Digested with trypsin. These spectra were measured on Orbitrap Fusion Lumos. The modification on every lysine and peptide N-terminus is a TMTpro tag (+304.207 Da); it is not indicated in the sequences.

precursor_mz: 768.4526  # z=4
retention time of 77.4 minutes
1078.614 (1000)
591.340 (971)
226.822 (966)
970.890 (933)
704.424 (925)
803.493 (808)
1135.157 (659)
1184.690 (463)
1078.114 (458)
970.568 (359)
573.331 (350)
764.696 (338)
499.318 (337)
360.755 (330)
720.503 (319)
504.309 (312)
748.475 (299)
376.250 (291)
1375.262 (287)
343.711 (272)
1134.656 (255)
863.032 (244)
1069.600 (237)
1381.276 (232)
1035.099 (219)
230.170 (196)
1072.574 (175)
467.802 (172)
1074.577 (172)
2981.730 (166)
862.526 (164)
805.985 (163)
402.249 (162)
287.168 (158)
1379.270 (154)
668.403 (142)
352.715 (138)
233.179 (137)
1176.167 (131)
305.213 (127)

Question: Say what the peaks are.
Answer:
ion	m/z
y13²⁺+i	1078.614
b3	591.340
b4	704.424
b5	803.493
y14²⁺+i	1135.157
y13²⁺	1078.114
b3-H2O	573.331
y7³⁺	499.318
y3²⁺	360.755
y3	720.503
b2	504.309
y7²⁺	748.475
b1	376.250
y14²⁺	1134.656
y9²⁺+i	863.032
y13-NH3²⁺	1069.600
y5²⁺	467.802
y9²⁺	862.526
y8²⁺	805.985
intact tag	305.213

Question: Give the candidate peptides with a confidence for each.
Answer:
#1 AQSIVISENTLDKEVDKLR | almost certain

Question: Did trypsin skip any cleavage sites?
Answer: 2, C-terminal to K13 and K17.